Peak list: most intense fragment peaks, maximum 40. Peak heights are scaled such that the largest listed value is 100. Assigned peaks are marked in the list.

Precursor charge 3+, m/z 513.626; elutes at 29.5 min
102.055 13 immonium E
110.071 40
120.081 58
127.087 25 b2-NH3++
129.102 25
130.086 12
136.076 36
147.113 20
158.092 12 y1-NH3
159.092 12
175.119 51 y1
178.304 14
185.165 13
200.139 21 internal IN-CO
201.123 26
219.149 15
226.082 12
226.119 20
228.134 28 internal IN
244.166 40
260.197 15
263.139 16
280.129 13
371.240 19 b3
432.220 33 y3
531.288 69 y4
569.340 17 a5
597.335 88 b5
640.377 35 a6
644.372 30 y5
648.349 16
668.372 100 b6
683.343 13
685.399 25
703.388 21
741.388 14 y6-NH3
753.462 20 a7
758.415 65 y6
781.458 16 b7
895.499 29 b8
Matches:
1. RLTPEAINIVQER [99%]
Modified residues: none | Calculated monoisotopic mass: 1537.8576 Da | Bond coverage: 8 of 12 | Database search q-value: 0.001 | Source protein: Eukaryotic translation initiation factor 3 subunit H (O3P69_000752, A0AAW0US50) | Taxon: Scylla paramamosain

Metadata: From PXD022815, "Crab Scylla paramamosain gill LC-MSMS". The sample was taken from Scylla paramamosain. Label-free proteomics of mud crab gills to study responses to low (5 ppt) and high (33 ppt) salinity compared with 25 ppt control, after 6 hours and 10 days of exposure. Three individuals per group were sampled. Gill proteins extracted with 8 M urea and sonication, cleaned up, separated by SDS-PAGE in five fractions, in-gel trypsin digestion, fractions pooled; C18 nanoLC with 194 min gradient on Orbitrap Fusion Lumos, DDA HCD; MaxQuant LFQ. The proteins were cleaved with trypsin. Fragmentation: HCD; instrument: Orbitrap Fusion Lumos.